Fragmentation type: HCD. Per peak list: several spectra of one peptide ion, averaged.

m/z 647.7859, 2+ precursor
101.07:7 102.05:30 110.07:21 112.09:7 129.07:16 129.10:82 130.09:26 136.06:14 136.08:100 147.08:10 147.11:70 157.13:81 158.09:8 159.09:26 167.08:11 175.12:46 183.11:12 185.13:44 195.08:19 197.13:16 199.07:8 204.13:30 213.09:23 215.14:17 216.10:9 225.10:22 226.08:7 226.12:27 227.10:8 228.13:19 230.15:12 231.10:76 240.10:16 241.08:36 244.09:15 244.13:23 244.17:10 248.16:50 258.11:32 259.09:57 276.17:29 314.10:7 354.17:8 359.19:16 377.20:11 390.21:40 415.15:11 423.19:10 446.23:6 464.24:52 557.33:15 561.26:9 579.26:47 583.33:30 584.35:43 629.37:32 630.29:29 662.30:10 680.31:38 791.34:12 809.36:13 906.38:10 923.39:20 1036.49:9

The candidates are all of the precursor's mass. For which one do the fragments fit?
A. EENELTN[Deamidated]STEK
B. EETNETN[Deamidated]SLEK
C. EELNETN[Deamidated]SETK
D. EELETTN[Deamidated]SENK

Pick C, EELNETN[Deamidated]SETK.

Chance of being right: 99%
Fragment matches:
  102.05 a1
  129.10 y1-H2O
  130.09 y1-NH3
  147.11 y1
  230.15 y2-H2O
  231.10 a2
  241.08 b2-H2O
  248.16 y2
  259.09 b2
  354.17 b3-H2O
  359.19 y3-H2O
  377.20 y3
  446.23 y4-H2O
  464.24 y4
  561.26 y5-H2O
  579.26 y5
  662.30 y6-H2O
  680.31 y6
  791.34 y7-H2O
  809.36 y7
  906.38 y8-NH3
  923.39 y8
  1036.49 y9